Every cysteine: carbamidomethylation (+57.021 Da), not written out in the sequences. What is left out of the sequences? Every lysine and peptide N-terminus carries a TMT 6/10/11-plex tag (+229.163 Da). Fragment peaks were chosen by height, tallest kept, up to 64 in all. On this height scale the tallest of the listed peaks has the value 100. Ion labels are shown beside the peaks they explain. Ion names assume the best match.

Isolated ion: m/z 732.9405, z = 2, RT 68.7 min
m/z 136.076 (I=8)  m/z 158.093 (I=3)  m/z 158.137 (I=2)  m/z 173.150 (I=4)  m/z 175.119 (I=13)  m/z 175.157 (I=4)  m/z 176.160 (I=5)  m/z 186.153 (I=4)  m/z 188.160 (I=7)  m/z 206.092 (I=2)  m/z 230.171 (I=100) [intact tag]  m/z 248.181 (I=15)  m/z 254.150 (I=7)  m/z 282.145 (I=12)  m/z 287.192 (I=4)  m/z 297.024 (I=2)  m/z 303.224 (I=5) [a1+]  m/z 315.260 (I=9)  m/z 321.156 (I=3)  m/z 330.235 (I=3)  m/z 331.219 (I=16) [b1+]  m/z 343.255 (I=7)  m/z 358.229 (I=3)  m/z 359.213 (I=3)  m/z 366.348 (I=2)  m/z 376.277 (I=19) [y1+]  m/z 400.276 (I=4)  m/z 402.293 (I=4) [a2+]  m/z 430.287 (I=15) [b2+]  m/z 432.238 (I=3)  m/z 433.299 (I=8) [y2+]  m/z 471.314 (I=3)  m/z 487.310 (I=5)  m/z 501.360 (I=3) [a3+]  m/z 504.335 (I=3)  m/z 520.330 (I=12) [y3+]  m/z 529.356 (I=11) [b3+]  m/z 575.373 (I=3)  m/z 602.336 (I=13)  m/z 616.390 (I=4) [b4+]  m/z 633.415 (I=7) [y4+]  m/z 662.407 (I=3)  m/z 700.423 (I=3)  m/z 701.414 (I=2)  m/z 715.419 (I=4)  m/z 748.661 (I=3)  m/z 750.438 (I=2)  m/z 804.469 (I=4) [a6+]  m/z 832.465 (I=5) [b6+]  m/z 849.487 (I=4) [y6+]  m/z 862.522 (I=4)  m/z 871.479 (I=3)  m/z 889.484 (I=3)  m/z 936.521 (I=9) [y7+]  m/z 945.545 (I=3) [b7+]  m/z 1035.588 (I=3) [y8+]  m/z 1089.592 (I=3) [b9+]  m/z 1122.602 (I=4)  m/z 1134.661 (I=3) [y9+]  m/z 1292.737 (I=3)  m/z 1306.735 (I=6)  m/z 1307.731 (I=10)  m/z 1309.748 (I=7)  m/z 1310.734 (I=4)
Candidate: TVVSSEISGK
Confidence in the match: confident, 99%
Elemental formula: C58[13C]8H115N13[15N]2O21
Theoretical neutral mass: 1463.8601 Da
Error: +4.3 ppm
Intensity explained: 52%
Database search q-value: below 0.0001
From protein: Phosphatidylinositol 4,5-bisphosphate 3-kinase catalytic subunit beta isoform (Pik3cb, Q8BTI9)
Location: 361-370
Species: Mus musculus

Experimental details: Sample: Mus musculus. The sample: material: spinal cord, Triton X-100 insoluble fraction; extract: 0.5% Triton X-100 insoluble fraction. Digestion was done with trypsin. Acquisition instrument: Orbitrap Fusion Lumos.